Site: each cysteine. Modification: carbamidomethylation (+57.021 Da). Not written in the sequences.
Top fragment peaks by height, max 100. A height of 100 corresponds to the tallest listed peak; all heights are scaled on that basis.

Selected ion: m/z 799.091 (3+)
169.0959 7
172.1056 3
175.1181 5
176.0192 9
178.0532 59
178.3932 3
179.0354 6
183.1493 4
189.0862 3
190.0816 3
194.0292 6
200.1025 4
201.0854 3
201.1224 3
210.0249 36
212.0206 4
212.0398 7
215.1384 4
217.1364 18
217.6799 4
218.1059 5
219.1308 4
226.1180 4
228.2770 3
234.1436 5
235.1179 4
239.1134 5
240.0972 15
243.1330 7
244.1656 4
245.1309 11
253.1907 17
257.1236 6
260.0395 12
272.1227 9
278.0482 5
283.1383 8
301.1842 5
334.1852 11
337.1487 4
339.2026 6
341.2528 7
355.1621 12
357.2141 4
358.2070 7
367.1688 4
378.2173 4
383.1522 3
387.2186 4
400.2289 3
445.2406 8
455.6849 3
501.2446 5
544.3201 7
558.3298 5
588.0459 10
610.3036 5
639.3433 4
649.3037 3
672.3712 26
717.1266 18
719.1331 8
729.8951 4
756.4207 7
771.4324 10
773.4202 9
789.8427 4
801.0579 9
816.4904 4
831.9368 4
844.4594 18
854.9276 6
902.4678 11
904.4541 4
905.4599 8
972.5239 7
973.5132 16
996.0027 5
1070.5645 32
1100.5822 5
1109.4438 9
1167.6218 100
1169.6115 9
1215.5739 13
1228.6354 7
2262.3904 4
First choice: PVHPIQTAQQQPPAMVNISGGPK [0.99]
Backbone bonds with an ion: 17 of 22; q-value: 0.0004; Taxon: Mus musculus; Residues the ladder does not order: P1-H3, P4-I5, V16-N17, P22-K23
Interpreted peaks:
y2: 244.1656
y3: 301.1842
y4: 358.2070
y5: 445.2406
y6: 558.3298
y8: 771.4324
y9: 902.4678
y10: 973.5132
y11: 1070.5645
y12: 1167.6218
b3: 334.1852
b5: 544.3201
b6: 672.3712
b7: 773.4202
b7++: 387.2186
b8: 844.4594
b9: 972.5239
b10: 1100.5822
b11: 1228.6354
y13-H2O++: 639.3433
b7-H2O++: 378.2173
int. PIQ: 339.2026
int. PPAMVN: 610.3036

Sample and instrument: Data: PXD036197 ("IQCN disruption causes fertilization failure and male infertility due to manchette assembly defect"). Derived from Mus musculus. Conditions of this sample: strain: C57BL/6J; material: testis; time: 8 weeks of age; extract: calmodulin immunoprecipitation eluate. Enzyme: trypsin. Note that the instrument was Q Exactive HF. Fragments with a clear isotope pattern were recalculated as singly charged ions.